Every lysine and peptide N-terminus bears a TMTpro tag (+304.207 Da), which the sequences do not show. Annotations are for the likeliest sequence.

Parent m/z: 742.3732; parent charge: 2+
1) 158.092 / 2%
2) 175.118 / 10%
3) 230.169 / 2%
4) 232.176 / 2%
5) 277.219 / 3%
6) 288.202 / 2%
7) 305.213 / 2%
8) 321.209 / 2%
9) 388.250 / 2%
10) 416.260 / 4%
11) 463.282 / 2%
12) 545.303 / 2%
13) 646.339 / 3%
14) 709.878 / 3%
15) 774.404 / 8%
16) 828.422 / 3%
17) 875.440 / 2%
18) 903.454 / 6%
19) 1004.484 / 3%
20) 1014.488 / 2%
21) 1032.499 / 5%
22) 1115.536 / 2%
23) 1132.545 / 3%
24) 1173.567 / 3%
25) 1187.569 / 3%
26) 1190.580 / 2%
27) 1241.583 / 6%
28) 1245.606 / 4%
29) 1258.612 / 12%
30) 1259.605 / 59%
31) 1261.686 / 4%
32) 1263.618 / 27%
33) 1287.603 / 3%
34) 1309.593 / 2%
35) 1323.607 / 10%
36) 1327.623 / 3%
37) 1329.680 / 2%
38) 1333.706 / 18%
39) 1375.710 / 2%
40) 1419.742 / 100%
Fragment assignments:
y1: 175.118
y2: 288.202
y3: 416.260
y4: 545.303
y5: 646.339
y6: 774.404
y7: 903.454
y8: 1032.499
y1-NH3: 158.092
y8-H2O: 1014.488
b5-CH4SO: 875.440
b6-CH4SO: 1004.484
b7-CH4SO: 1132.545
tag ion: 305.213
Matches:
1. M[Oxidation]EEQTQ[Deamidated]QIR (good)
Calculated monoisotopic mass: 1482.7309 Da | Mass error: +0.6 ppm | Bond coverage: 8 of 8 | From protein: Apolipoprotein E (Apoe, P08226) | Location: 253-261 | Precursor neutral mass: 1482.732 Da

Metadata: The sample was prepared from Mus musculus. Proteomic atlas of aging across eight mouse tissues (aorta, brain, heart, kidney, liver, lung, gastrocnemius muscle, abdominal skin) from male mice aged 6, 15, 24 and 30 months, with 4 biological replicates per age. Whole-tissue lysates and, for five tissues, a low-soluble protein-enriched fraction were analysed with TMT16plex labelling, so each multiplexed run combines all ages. The sample: strain: C57BL/6J; genotype: wild type; mixed in run: ages 6, 15, 24 and 30 months. The peptides result from digestion with trypsin. Acquired on Orbitrap Fusion Lumos.